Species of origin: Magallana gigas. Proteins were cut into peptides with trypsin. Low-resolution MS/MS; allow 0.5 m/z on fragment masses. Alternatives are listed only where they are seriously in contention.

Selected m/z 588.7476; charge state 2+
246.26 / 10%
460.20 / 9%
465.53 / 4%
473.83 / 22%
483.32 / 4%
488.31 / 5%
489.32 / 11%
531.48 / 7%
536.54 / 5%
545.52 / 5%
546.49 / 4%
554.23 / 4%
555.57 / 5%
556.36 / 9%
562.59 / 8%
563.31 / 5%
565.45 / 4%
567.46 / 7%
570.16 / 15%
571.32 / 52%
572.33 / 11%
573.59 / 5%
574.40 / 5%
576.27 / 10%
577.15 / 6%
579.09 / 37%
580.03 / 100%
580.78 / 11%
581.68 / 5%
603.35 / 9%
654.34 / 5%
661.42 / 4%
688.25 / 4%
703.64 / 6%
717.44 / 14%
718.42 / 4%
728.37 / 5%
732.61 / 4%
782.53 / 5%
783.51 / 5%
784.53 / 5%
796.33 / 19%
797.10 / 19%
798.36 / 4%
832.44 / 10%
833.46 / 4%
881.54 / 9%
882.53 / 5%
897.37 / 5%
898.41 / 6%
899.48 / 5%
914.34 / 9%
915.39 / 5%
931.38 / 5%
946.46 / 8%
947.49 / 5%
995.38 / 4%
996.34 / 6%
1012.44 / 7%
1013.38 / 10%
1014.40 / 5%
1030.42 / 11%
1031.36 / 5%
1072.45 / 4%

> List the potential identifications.
  DDNDNNGWVK [high]

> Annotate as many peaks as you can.
246.26 = y2 | 489.32 = y4 | 603.35 = y5 | 717.44 = y6 | 832.44 = y7 | 946.46 = y8 | 473.83 = y8²⁺ | 460.20 = b4 | 688.25 = b6 | 931.38 = b8 | 1030.42 = b9 | 914.34 = b8-NH3 | 1012.44 = b9-H2O | 1013.38 = b9-NH3 | 580.03 = precursor-H2O²⁺ | 718.42 = y6 13C | 833.46 = y7 13C | 915.39 = b8-NH3 13C | 947.49 = y8 13C | 1014.40 = b9-NH3 13C | 1031.36 = b9 13C

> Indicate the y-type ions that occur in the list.
y2, y4, y5, y6, y7 and y8.

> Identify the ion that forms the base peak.
The ion precursor-H2O²⁺ gives the peak at m/z 580.03; it corresponds to the whole peptide after loss of water.